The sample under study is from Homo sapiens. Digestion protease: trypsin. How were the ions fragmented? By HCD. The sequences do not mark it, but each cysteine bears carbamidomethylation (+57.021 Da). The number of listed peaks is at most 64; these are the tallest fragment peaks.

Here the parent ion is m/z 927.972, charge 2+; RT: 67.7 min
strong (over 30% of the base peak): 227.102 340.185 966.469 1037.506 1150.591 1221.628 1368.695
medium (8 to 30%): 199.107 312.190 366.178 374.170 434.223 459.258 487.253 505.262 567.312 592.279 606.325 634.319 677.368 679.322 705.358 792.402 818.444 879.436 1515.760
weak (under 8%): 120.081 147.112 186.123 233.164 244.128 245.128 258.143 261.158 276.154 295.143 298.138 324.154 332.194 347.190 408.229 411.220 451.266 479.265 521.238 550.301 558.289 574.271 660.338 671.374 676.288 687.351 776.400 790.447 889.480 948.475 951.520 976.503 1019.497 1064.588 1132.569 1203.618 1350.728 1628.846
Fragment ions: y(1) +K = 147.112; y(2) +E = 276.154; y(3) +A = 347.190; y(4) +S = 434.223; y(5) +A = 505.262; y(7) +SS = 679.322; y(8) +L = 792.402; y(9) +S = 879.436; y(10) +S = 966.469; y(11) +A = 1037.506; y(12) +L = 1150.591; y(13) +A = 1221.628; y(14) +F = 1368.695; y(15) +F = 1515.760; y(16) +I = 1628.846; b(2) +PE = 227.102; b(3) +I = 340.185; b(4) +F = 487.253; b(5) +F = 634.319; b(6) +A = 705.358; b(7) +L = 818.444; b(8) +A = 889.480; b(9) +S = 976.503; y(2)-H2O = 258.143; y(11)-H2O = 1019.497; y(12)-H2O = 1132.569; y(13)-H2O = 1203.618; b(6)-H2O = 687.351; a(2) = 199.107; a(3) = 312.190; a(4) = 459.258; a(5) = 606.325; a(7) = 790.447; internal IF-CO = 233.164; internal IF = 261.158; internal FF = 295.143; internal FAL = 332.194; internal FFA = 366.178; internal IFF = 408.229; internal IFFA = 479.265; imm F = 120.081
Likeliest peptide: PEIFFALASSLSSASAEK (confident)
Modifications: none
Elemental formula: C84H131N19O28
Share of listed intensity explained: 88%
Bonds covered: 15 of 17
From protein: Interleukin-37 (IL37, Q9NZH6)
Position in protein: 88-105
Neutral mass: 1853.929 Da
Residues whose order the peaks leave open: P1-E2